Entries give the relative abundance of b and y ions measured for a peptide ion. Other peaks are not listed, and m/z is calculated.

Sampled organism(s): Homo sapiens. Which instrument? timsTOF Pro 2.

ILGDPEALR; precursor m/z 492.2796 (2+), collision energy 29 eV
```
288.203|0.154 <y2>
359.240|0.325 <y3>
399.224|0.233 <b4>
488.283|0.303 <y4>
585.336|1.000 <y5>
696.356|0.192 <b7>
700.362|0.163 <y6>
757.384|0.734 <y7>
870.468|0.482 <y8>
```

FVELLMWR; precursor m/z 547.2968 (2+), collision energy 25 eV
```
247.144|0.852 <b2>
361.198|0.703 <y2>
376.187|0.688 <b3>
489.271|0.644 <b4>
492.239|0.391 <y3>
602.355|0.658 <b5>
605.323|1.000 <y4>
718.407|0.599 <y5>
847.449|0.956 <y6>
946.518|0.743 <y7>
```

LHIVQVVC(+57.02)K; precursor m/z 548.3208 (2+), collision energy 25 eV
```
251.150|0.177 <b2>
364.234|0.387 <b3>
406.212|0.225 <y3>
463.303|0.292 <b4>
505.280|0.359 <y4>
591.361|0.148 <b5>
633.339|0.431 <y5>
690.430|0.225 <b6>
732.407|0.452 <y6>
789.498|0.213 <b7>
845.491|1.000 <y7>
```

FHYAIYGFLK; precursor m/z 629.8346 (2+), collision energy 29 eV
```
285.135|0.946 <b2>
448.198|0.692 <b3>
464.287|0.497 <y4>
519.235|0.946 <b4>
627.350|1.000 <y5>
632.319|0.384 <b5>
740.434|0.541 <y6>
795.382|0.476 <b6>
811.471|0.476 <y7>
852.404|0.346 <b7>
974.535|0.849 <y8>
999.472|0.773 <b8>
1112.556|0.470 <b9>
```

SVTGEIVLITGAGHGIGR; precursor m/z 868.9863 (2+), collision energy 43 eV
```
402.246|0.746 <y4>
474.219|0.882 <b5>
539.305|0.455 <y5>
596.326|0.791 <y6>
686.372|0.973 <b7>
724.385|0.646 <y8>
799.456|0.736 <b8>
825.433|0.746 <y9>
938.517|0.582 <y10>
1051.601|0.354 <y11>
1150.669|1.000 <y12>
1263.753|0.309 <y13>
1550.865|0.482 <y16>
```

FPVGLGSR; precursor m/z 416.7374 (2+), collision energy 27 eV
```
245.128|0.648 <b2>
262.151|0.549 <y2>
401.218|0.293 <b4>
432.257|0.428 <y4>
489.278|1.000 <y5>
571.324|0.266 <b6>
588.346|0.635 <y6>
685.399|0.648 <y7>
```

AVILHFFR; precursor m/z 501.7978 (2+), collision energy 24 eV
```
284.197|0.380 <b3>
469.256|0.434 <y3>
606.315|0.812 <y4>
719.399|1.000 <y5>
832.483|0.385 <y6>
931.551|0.246 <y7>
```